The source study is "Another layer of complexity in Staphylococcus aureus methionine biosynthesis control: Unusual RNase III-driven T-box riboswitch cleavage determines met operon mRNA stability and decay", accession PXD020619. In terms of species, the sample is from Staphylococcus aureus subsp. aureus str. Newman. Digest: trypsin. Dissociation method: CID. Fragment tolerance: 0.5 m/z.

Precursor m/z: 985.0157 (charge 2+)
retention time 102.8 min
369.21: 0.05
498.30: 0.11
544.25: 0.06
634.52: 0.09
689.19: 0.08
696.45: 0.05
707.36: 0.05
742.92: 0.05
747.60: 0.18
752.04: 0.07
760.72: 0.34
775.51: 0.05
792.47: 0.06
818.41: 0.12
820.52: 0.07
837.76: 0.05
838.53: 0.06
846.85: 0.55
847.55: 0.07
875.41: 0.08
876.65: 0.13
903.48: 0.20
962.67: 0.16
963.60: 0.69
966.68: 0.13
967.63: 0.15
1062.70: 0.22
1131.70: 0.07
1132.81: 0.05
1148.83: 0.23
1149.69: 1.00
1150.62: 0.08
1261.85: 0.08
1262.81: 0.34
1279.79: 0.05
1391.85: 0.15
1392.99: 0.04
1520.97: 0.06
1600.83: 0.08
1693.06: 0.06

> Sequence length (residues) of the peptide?
A total of 17 residues.

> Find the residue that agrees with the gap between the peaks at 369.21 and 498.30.
A difference of 129.09 is observed; it matches glutamate (E), residue mass 129.04.

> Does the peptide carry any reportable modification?
Yes. Modification list: a heavy SILAC label on K13 and a heavy SILAC label on R17.

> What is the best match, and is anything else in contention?
YLGDEEISVSELK(+8.01)EAIR(+10.01)
Assignment confidence: very high, 99%
Next best: n/a

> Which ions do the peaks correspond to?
{"y3": 369.21, "y4": 498.30, "y5": 634.52, "y12(2+)": 696.45, "b6": 707.36, "y6": 747.60, "y13-H2O(2+)": 752.04, "y13(2+)": 760.72, "a7": 792.47, "y14(2+)": 818.41, "b7": 820.52, "y15(2+)": 846.85, "y7": 876.65, "y16(2+)": 903.48, "y8": 963.60, "y9": 1062.70, "y10-H2O": 1131.70, "y10-H2O+i": 1132.81, "y10": 1149.69, "y10+i": 1150.62, "y11": 1262.81, "y12": 1391.85, "y12+i": 1392.99, "y13": 1520.97, "b14": 1600.83, "y15": 1693.06}

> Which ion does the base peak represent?
m/z 1149.69 is assigned as y10, that is, the last 10 residues (SVSELKEAIR), charge 1+.